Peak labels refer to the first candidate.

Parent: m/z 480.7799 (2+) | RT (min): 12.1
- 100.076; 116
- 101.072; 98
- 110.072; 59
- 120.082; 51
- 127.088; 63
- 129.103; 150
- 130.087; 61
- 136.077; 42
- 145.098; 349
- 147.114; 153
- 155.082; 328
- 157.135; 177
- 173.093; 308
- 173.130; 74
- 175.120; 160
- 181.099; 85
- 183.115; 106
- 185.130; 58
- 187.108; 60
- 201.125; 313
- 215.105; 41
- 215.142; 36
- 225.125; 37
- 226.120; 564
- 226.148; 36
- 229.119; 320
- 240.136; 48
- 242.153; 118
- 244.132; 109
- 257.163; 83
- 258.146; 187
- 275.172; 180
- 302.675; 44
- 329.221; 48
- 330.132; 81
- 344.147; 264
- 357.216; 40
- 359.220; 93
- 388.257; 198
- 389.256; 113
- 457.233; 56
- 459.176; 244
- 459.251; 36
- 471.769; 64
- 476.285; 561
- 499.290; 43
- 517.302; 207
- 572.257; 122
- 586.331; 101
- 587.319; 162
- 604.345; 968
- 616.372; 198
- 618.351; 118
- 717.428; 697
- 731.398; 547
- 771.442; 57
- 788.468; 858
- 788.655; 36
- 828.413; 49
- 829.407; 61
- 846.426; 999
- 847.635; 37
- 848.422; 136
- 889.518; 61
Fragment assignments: y1 +R (175.120), y3 +TL (389.256), y4 +S (476.285), y5 +Q (604.345), y5++ (302.675), y6 +L (717.428), y6++ (359.220), y7 +A (788.468), y8 +T (889.518), b2 +AT (173.093), b3 +A (244.132), b4 +L (357.216), y5-H2O (586.331), y5-NH3 (587.319), y7-NH3 (771.442), b2-H2O (155.082), b3-H2O (226.120), a2 (145.098), a4 (329.221), p-H2O++ (471.769), AL-CO internal (157.135), AL internal (185.130), TL internal (215.142), LQ internal (242.153), Q immonium (101.072)
ID: ATALQSTLR
Probability: 99%
Modifications: none; Monoisotopic mass: 959.5400 Da; Explained intensity: 52%; Bond coverage: 7 of 8; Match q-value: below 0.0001; Protein's organism: Acididesulfobacillus acetoxydans; Precursor neutral mass: 959.545 Da; Order not fixed by the main ion series: T7-L8
Likely interfering peptide: IDDVELQK/2 at m/z 480.26, with y1 (147.114), b2 (229.119), y2 (275.172), b3 (344.147), y3 (388.257), y4 (517.302), b5 (572.257), y5 (616.372), y6 (731.398), y7 (846.426)

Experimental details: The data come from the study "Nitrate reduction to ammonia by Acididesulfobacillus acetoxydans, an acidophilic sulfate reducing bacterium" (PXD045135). The sample comes from Acididesulfobacillus acetoxydans. Sample conditions: strain: DSM 29876; material: cells; medium: anoxic basal medium with glycerol and yeast extract; time: mid-exponential phase; treatment: nitrate as electron acceptor (20 mM nitrate). Proteins were subjected to digestion with trypsin. The spectra come from Orbitrap Exploris 480, and fragmentation was by HCD.